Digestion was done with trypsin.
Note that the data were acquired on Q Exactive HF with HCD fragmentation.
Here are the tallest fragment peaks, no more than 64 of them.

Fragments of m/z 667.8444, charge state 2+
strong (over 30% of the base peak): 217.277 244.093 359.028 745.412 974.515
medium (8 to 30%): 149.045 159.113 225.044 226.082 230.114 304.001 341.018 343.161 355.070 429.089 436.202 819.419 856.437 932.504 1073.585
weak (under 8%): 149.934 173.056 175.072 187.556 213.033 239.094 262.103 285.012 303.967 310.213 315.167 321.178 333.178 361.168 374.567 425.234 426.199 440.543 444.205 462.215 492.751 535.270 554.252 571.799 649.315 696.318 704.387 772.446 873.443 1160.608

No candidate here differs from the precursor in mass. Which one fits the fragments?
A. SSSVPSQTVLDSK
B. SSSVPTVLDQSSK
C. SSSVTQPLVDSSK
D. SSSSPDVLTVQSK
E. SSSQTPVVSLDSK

The answer is SSSVTQPLVDSSK, option C. Per candidate, the matched b and y ions number 7 for A, 7 for B, 11 for C, 4 for D and 5 for E.

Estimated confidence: 0.99
Peak labels:
b2	175.072
int. TQ	230.114
b3-H2O	244.093
b3	262.103
int. PLV	310.213
y3	321.178
a4	333.178
b4-H2O	343.161
b4	361.168
y4	436.202
b5-H2O	444.205
b5	462.215
y5	535.270
y11-H2O++	571.799
y7	745.412
y8-NH3	856.437
y9	974.515
y10	1073.585
y11	1160.608